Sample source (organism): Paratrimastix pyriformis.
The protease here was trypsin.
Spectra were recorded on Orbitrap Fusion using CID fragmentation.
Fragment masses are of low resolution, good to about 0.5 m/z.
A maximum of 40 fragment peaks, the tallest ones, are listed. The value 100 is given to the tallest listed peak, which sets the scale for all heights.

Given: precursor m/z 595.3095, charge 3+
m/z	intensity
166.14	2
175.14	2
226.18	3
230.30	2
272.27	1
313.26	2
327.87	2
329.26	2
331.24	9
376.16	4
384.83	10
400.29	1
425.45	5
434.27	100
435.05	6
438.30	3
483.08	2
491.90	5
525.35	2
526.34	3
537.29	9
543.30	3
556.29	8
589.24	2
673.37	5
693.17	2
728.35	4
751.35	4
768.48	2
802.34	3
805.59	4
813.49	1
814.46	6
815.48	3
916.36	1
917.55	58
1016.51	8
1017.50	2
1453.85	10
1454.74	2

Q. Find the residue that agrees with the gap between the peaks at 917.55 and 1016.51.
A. Gap: 98.96 | Match: valine (V) | Residue mass: 99.07

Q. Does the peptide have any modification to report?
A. Yes, it carries a TMT 6/10/11-plex tag on the N-terminus.

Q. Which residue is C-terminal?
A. Arginine [R].

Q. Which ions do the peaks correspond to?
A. {"175.14": "y1", "313.26": "y2-H2O", "329.26": "b1", "331.24": "y2", "384.83": "y6(2+)", "400.29": "b2", "425.45": "y7-H2O(2+)", "434.27": "y7(2+)", "491.90": "y8(2+)", "543.30": "y4", "556.29": "y9(2+)", "673.37": "b5", "693.17": "y12(2+)", "728.35": "y13(2+)", "751.35": "y6-NH3", "768.48": "y6", "802.34": "b6", "805.59": "b13(2+)", "917.55": "b7", "1016.51": "b8", "1017.50": "b8 M+1", "1453.85": "b12", "1454.74": "b12 M+1"}

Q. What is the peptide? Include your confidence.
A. [TMT6plex]-VAGSEEDVPQPDRR [almost certain]

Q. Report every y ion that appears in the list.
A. y1, y2, y4, y6, y7, y8, y9, y12 and y13.